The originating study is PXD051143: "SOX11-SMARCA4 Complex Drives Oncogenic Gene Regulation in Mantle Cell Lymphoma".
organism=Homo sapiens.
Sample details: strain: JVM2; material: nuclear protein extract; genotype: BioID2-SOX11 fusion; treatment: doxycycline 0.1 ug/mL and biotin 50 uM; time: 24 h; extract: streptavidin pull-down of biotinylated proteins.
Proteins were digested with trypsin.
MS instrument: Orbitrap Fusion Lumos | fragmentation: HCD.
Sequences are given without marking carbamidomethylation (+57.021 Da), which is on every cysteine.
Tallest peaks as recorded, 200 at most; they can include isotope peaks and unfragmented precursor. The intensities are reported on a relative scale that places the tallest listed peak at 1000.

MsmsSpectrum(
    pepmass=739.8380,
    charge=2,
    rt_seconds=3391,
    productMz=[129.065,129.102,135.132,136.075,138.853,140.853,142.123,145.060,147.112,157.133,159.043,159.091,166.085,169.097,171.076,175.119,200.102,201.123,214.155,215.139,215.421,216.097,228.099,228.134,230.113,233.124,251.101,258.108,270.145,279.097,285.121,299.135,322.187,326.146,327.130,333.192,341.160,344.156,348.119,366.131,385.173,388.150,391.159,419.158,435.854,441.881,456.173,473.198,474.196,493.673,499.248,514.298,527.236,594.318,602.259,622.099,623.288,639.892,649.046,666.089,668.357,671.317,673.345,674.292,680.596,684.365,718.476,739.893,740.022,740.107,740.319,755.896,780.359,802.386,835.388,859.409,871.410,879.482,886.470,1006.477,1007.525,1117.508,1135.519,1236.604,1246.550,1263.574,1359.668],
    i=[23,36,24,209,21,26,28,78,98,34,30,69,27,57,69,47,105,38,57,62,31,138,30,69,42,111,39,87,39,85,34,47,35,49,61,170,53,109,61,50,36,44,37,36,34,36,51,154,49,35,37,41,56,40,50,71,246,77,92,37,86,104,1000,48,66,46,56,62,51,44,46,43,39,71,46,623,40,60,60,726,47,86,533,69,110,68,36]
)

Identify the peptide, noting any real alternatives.
SGAQEFGEPGWWK
Reliability: very high, 99%

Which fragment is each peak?
129.065 = GA internal, 129.102 = y1-H2O, 145.060 = b2, 147.112 = y1, 159.091 = immonium W, 200.102 = AQ internal, 216.097 = b3, 230.113 = QE-CO internal, 258.108 = QE internal, 326.146 = b4-H2O, 327.130 = b4-NH3, 333.192 = y2, 341.160 = PGW internal, 344.156 = b4, 456.173 = b5-NH3, 473.198 = b5, 527.236 = PGWW internal, 602.259 = b6-H2O, 623.288 = y10-H2O 2+, 673.345 = y5, 802.386 = y6, 859.409 = y7, 1006.477 = y8, 1117.508 = y9-H2O, 1135.519 = y9, 1246.550 = y10-NH3, 1263.574 = y10

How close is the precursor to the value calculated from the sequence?
The calculated m/z comes out at 739.8386, for an error of -0.8 ppm.

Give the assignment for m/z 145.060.
m/z 145.060 is identified as b2, representing the first 2 residues (SG), charge 1+.